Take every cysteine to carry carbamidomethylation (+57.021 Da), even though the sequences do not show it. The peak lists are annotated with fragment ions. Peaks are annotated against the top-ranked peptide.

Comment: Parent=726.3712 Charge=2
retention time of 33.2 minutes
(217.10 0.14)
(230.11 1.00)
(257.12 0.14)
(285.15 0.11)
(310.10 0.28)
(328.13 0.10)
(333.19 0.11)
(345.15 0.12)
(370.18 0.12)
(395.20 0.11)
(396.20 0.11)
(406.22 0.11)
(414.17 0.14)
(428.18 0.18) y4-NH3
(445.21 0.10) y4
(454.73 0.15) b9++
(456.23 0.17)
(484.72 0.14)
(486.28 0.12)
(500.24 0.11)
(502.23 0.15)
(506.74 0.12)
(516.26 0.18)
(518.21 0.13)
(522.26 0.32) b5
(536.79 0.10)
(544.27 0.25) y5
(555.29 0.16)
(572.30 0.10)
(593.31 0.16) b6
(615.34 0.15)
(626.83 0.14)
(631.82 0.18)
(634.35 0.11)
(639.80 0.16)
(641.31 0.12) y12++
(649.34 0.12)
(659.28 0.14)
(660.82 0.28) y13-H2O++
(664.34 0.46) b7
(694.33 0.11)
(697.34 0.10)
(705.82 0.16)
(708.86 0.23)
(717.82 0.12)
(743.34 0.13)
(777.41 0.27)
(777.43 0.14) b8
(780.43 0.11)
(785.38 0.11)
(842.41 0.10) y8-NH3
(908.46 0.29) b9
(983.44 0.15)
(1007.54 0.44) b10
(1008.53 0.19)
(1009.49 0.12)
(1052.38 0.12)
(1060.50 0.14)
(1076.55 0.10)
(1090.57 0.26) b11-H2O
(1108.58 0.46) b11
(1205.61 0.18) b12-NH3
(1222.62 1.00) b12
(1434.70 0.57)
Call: LGDHVAAIMVTNPN (almost certain, 99%)
Mods: none; Chemical formula: C62H102N18O20S; Precursor mass error: +2.8 ppm; Intensity explained: 38%; Source protein: Probable glycine dehydrogenase (decarboxylating) subunit 2 (gcvPB, Q9A354); Measured neutral mass: 1450.728 Da; Cleavage: one end was not made by the enzyme; Residues the ladder does not order: L1-G2, D3-V5, P13-N14

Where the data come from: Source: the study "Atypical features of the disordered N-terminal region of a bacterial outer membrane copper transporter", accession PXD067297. The sample is from Caulobacter vibrioides NA1000. Conditions of this sample: strain: NA1000; medium: PYE. Protease used: trypsin. Recorded on timsTOF Pro.